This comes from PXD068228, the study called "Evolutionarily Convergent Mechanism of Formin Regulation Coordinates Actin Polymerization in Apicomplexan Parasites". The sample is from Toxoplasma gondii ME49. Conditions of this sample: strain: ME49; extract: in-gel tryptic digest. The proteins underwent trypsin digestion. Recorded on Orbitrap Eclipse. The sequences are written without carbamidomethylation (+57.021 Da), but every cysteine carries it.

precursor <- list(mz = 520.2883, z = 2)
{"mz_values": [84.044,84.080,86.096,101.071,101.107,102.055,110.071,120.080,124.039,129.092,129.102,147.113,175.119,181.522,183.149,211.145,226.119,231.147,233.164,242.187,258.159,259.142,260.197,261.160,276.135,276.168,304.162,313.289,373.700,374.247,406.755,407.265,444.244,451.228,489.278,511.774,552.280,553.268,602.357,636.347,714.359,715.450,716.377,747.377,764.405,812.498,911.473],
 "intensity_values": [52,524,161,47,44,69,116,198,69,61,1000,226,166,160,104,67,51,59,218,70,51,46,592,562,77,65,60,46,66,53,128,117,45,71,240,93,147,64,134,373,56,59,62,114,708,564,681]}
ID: KFQFGTGVR, confident
Molecular formula: C48H74N14O12
Calculated mass: 1038.5611 Da
Precursor mass error: +0.9 ppm
Intensity explained: 40%
Peak annotations: 84.044 immonium Q-NH3; 84.080 immonium K-NH3; 101.071 immonium Q; 101.107 a1; 120.080 immonium F; 175.119 y1; 258.159 b2-H2O; 259.142 b2-NH3; 276.168 b2; 373.700 y7-H2O 2+; 489.278 y5; 511.774 parent-NH3 2+; 636.347 y6; 747.377 y7-NH3; 764.405 y7; 911.473 y8